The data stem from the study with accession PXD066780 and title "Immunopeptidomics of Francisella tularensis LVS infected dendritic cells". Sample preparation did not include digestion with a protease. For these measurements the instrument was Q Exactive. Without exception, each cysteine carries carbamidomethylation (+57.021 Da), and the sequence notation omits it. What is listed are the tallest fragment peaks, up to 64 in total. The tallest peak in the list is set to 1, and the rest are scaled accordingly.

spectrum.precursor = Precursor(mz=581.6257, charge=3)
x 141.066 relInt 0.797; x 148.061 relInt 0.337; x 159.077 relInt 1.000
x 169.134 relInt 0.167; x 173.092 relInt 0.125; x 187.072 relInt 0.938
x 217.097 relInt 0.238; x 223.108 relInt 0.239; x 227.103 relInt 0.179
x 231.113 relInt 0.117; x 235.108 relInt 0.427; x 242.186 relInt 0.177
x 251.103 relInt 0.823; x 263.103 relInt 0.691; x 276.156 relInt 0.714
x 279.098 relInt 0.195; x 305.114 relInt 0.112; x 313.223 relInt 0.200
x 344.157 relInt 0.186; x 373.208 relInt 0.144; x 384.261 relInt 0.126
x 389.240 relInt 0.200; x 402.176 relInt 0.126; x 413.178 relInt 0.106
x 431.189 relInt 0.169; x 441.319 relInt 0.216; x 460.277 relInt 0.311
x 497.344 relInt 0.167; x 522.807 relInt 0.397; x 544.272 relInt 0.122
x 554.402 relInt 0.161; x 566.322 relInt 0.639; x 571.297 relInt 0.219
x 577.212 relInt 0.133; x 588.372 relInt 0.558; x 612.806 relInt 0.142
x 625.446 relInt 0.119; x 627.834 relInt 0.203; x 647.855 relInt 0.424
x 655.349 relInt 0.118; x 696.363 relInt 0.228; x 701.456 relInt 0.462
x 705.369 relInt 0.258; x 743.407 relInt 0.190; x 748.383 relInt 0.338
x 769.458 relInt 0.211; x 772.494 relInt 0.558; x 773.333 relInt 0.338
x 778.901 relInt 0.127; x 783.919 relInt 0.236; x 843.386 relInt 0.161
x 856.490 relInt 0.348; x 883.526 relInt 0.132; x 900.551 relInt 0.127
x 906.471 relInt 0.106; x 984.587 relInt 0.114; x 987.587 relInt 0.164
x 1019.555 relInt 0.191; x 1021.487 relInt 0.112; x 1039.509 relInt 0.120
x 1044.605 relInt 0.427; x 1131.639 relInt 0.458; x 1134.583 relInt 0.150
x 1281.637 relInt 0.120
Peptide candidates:
1. GEFDYSGSQAIKALKE [0.99]
Mods: none; Elemental formula: C77H119N19O27; Monoisotopic mass: 1741.8523 Da; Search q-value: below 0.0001; Organism: Mus musculus; Neutral mass: 1741.855 Da
Matched peaks: y1+ (148.06), a2+ (159.08), b2+ (187.07), int(YS-CO) (223.11), int(FD-CO) (235.11), int(IK) (242.19), int(YS) (251.10), int(FD) (263.10), y2+ (276.16), int(DY) (279.10), int(AIK) (313.22), int(GSQA) (344.16), int(AIKA) (384.26), y3+ (389.24), int(KALK) (441.32), y4+ (460.28), y10++ (522.81), y11++ (566.32), y5+ (588.37), y12++ (647.86), y13-H2O++ (696.36), y6+ (701.46), y13++ (705.37), y7+ (772.49), y14++ (778.90), y8-NH3+ (883.53), y8+ (900.55), y9+ (987.59), y10+ (1044.61), y11+ (1131.64)